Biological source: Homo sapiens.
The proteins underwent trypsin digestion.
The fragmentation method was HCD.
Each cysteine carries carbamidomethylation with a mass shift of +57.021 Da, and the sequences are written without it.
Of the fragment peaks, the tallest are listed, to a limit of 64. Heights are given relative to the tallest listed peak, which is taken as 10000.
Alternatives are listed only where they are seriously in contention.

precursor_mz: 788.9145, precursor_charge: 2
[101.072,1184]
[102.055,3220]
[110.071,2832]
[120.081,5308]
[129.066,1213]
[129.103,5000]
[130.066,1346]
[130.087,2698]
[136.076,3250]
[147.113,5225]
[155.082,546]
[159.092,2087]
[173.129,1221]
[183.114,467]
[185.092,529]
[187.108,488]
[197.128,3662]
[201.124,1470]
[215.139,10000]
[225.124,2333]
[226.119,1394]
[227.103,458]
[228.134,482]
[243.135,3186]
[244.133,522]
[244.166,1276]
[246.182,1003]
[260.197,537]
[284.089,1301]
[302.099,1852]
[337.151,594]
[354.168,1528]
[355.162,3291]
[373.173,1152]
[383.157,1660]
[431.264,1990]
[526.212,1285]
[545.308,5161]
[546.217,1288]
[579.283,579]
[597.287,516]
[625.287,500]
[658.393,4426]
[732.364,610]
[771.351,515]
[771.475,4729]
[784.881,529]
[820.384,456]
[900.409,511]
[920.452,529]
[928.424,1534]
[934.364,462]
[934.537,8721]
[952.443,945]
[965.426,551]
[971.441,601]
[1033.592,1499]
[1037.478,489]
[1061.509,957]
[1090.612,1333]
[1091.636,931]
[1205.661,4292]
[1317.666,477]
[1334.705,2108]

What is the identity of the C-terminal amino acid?
Lysine [K].

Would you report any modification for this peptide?
Yes; deamidation on N4.

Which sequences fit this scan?
EIEN(+0.98)GVYLINGQVK (confidence 99%)

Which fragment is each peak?
215.139 a2 | 934.537 y8 | 147.113 y1 | 545.308 y5 | 129.103 y1-H2O | 771.475 y7 | 658.393 y6 | 1205.661 y11 | 136.076 imm Y | 102.055 a1 | 243.135 b2 | 130.087 y1-NH3 | 225.124 b2-H2O | 1334.705 y12 | 431.264 y4 | 302.099 EN(+0.98)G internal | 354.168 b3-H2O | 1033.592 y9 | 1090.612 y10 | 284.089 EN(+0.98)G-H2O internal | 526.212 b5-H2O | 101.072 imm Q | 246.182 y2 | 625.287 b6-H2O | 228.134 IN internal | 1317.666 y12-NH3

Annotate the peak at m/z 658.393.
m/z 658.393, ion y6, the last 6 residues (INGQVK), charge 1+.

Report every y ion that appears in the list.
y1, y2, y4, y5, y6, y7, y8, y9, y10, y11 and y12.

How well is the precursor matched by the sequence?
theoretical_mz=788.9145; error=0.0 ppm.